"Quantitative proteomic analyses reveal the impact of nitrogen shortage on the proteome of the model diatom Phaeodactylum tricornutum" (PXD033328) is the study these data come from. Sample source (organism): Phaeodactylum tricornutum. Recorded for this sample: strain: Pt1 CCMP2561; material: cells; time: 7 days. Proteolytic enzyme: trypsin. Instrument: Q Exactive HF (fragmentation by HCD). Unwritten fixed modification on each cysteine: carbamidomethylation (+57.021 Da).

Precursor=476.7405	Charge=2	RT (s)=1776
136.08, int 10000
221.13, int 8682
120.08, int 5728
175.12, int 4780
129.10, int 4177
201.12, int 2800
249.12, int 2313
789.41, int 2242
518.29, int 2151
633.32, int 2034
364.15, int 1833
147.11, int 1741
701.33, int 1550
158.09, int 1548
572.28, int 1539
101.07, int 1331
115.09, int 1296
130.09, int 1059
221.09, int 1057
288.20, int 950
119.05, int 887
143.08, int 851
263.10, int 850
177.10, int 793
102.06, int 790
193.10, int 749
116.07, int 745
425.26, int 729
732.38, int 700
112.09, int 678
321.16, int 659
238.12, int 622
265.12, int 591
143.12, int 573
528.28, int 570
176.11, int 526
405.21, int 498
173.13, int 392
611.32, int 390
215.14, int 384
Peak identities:
102.06,immonium E
112.09,immonium R-NH3
136.08,immonium Y
158.09,y1-NH3
175.12,y1
193.10,a2
221.09,b2
405.21,y3
518.29,y4
633.32,y5
732.38,y6
789.41,y7
Assignment: YGVDLTER
Confidence: 0.99
Chemical formula: C41H65N11O15; Theoretical neutral mass: 951.4662 Da; Precursor mass error: +0.3 ppm; Bond coverage: 6 of 7; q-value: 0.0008; From protein: Clp R domain-containing protein (PTTT1_LOCUS43589, A0A8J9SDY3); Residues: 64-71; Taxon: Phaeodactylum tricornutum; Stretches of unproven order: T6-E7